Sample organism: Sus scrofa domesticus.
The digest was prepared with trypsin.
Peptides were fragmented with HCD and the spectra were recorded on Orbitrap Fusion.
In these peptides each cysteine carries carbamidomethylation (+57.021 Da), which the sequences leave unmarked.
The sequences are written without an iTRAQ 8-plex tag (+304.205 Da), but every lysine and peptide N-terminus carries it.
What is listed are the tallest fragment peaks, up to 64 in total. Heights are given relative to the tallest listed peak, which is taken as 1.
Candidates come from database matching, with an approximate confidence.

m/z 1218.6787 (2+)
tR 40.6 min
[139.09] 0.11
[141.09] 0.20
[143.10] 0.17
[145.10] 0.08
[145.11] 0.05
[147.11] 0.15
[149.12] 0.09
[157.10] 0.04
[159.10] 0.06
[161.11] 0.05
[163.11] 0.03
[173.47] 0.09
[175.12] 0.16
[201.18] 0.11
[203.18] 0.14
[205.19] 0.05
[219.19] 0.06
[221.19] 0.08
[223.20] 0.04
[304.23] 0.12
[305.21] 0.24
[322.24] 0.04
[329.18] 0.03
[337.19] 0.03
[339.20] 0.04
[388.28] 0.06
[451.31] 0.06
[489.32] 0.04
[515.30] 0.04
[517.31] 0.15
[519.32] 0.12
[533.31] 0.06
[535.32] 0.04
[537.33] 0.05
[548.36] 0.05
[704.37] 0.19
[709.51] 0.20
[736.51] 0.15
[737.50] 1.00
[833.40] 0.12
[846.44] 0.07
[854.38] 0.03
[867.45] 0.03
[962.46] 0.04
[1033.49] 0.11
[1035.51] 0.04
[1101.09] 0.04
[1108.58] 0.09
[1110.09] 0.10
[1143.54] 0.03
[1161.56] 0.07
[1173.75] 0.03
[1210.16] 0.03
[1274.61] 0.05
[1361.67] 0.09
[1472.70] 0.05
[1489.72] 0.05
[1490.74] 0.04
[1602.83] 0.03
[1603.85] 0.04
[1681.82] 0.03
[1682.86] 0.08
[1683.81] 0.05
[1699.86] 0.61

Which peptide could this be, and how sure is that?
KPLQSLQAEEGNSASLR (confidence 99%)

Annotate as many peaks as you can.
175.12  y1
329.18  LQS internal
339.20  PLQ internal
533.31  y5
704.37  y7
709.51  a1
737.50  b1
833.40  y8
962.46  y9
1033.49  y10
1143.54  y11-H2O
1161.56  y11
1210.16  precursor-NH3(2+)
1274.61  y12
1361.67  y13
1472.70  y14-NH3
1489.72  y14
1602.83  y15
1603.85  y15 isotope
1682.86  y16-NH3
1699.86  y16

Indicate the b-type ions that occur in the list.
b1.